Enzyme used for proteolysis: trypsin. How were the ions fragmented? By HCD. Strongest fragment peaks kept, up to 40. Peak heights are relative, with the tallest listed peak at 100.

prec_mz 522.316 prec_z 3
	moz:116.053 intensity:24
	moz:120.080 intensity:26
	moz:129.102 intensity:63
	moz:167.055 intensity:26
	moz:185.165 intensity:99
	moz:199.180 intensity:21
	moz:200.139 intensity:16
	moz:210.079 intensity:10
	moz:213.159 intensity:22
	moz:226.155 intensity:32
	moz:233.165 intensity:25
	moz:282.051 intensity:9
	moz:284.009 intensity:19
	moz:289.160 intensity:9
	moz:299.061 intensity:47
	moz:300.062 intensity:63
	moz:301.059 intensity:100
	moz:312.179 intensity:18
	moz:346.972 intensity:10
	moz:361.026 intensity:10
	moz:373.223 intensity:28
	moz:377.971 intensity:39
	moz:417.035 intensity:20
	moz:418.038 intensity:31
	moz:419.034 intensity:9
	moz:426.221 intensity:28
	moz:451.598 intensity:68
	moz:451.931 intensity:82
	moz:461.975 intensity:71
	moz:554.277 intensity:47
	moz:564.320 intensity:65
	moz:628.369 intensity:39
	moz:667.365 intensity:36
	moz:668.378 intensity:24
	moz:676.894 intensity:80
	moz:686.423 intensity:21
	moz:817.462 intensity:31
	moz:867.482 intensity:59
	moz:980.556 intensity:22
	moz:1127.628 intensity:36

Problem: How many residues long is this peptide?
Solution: Residues: 13.

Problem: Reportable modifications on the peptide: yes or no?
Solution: None.

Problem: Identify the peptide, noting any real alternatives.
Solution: VIPKFISLLQHNR (near certain, 99%)

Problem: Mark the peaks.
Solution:
mz,ion
120.080,immonium F
185.165,a2
213.159,b2
289.160,y2
373.223,internal PKF
426.221,y3
451.598,y11+++
451.931,y11+++ 13C
554.277,y4
564.320,y9++
628.369,y10++
667.365,y5
668.378,y11-NH3++
676.894,y11++
686.423,internal PKFISL
867.482,y7
980.556,y8
1127.628,y9